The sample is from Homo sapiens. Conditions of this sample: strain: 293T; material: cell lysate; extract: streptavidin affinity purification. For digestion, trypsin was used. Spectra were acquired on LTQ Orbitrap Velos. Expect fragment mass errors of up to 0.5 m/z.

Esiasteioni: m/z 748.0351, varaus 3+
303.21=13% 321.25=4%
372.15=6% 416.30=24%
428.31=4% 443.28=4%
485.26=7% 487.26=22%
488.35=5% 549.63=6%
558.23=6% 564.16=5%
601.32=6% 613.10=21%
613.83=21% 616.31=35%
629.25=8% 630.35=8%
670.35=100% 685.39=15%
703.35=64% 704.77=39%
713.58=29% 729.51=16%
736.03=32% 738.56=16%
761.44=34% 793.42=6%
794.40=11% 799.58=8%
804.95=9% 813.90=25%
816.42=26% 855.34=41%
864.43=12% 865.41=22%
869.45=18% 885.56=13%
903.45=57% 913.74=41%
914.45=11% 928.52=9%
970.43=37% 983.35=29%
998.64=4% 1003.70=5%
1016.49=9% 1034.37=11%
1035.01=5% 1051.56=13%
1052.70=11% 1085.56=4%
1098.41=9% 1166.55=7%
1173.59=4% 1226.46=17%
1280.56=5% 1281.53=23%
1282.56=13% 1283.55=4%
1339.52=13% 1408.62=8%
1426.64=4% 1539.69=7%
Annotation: y2 = 303.21, y3 = 416.30, y4 = 487.26, y5 = 616.31, y6 = 703.35, y7 = 816.42, y8 = 903.45, y9 = 1016.49, b4 = 485.26, b5 = 613.10, b7 = 855.34, b7++ = 428.31, b8 = 983.35, b9 = 1098.41, b9++ = 549.63, b10 = 1226.46, b10++ = 613.83, b11 = 1339.52, b11++ = 670.35, b12 = 1426.64, b13 = 1539.69, b14++ = 813.90, b16++ = 913.74, b17++ = 970.43, b18++ = 1034.37, b12-H2O = 1408.62, b12-H2O++ = 704.77, b13-H2O++ = 761.44, b14-H2O++ = 804.95, b15-H2O++ = 869.45, y12-H2O++ or y6-H2O = 685.39, y4 isotope = 488.35
Interpretation: C(pyrocam)RGQQEIQDQLSLSEALQR (prob. 70%) or something else (prob. 30%)